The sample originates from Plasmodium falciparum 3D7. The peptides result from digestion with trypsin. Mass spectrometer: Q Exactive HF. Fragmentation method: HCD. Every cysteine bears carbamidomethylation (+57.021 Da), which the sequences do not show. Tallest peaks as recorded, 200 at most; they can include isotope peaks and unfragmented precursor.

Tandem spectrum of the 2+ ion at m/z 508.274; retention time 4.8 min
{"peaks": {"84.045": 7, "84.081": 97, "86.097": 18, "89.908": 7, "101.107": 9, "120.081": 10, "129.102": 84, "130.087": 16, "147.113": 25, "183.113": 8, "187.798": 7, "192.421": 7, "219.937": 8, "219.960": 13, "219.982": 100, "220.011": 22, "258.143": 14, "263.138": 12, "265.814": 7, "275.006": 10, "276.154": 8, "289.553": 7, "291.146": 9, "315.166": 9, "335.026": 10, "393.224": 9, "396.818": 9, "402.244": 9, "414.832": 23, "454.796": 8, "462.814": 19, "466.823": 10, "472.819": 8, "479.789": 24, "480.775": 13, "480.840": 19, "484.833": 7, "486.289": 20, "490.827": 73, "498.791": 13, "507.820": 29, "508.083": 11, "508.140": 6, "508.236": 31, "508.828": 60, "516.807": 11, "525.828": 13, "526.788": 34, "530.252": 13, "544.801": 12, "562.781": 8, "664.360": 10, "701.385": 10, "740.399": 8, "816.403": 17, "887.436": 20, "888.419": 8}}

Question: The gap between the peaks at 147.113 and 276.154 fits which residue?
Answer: Between the peaks lies a gap of 129.041, matching glutamate (E), for which the residue mass is 129.043.

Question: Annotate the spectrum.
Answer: 147.113 is y1 +K; 276.154 is y2 +E; 486.289 is y4 +PI; 701.385 is y7 +GGT; 816.403 is y8 +N(+0.98); 887.436 is y9 +A; 315.166 is b3 +KAN(+0.98); 530.252 is b6 +GGT; 740.399 is b8 +PI; 129.102 is y1-H2O; 130.087 is y1-NH3; 258.143 is y2-H2O; 183.113 is b2-NH3; 101.107 is a1; 84.045 is Imm-E-H2O; 84.081 is Imm-K-NH3; 86.097 is Imm-L/I

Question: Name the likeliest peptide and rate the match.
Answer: {"KAN(+0.98)GGTPIEK": "99%"}

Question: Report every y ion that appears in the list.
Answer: y1, y2, y4, y7, y8 and y9.

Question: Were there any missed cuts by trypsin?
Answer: The peptide has 1, after K1.

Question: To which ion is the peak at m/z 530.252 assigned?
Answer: m/z 530.252 = b6; the first 6 residues (KANGGT), charge 1+.